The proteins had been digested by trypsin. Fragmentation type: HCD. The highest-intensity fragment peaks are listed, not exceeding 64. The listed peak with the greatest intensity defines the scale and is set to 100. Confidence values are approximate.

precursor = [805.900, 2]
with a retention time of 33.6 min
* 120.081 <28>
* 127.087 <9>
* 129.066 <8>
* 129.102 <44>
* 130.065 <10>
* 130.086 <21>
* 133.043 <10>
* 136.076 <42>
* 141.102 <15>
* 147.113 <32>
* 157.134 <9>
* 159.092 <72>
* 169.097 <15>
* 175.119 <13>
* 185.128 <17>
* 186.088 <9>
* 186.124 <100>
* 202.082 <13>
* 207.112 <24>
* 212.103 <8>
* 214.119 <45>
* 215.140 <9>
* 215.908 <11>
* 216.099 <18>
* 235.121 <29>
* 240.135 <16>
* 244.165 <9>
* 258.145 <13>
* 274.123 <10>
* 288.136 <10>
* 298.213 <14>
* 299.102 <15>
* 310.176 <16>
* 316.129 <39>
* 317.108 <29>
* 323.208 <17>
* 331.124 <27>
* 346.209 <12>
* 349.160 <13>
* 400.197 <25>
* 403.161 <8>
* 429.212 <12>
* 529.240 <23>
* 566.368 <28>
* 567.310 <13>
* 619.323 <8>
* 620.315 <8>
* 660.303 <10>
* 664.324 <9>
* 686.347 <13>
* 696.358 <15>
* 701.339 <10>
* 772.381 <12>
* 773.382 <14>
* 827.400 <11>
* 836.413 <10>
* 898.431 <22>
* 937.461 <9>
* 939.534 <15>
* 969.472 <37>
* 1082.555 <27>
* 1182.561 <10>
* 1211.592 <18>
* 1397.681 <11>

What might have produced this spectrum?
NVWEIAAMEKEYK
ID confidence: almost certain

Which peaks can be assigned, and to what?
{"y_1-H2O": 129.102, "y_1-NH3": 130.086, "immonium Y": 136.076, "y_1": 147.113, "int(IA-CO)": 157.134, "immonium W": 159.092, "int(IA)": 185.128, "a_2": 186.124, "b_2": 214.119, "int(EK-H2O)": 240.135, "int(EK)": 258.145, "int(AAM)": 274.123, "int(WE-CO)": 288.136, "y_2": 310.176, "int(WE)": 316.129, "b_3": 400.197, "int(WEI)": 429.212, "b_4": 529.240, "y_4": 567.310, "y_5": 696.358, "y_6": 827.400, "y_7": 898.431, "y_8": 969.472, "y_9": 1082.555, "y_10": 1211.592, "y_11": 1397.681}

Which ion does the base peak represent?
The peak at m/z 186.124 belongs to a_2, i.e. the first 2 residues (NV), charge 1+, minus CO.

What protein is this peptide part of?
Annexin (EmuJ_000193700, A0A087W0H7), residues 238 to 250.

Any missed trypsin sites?
Uncut after K10; total 1.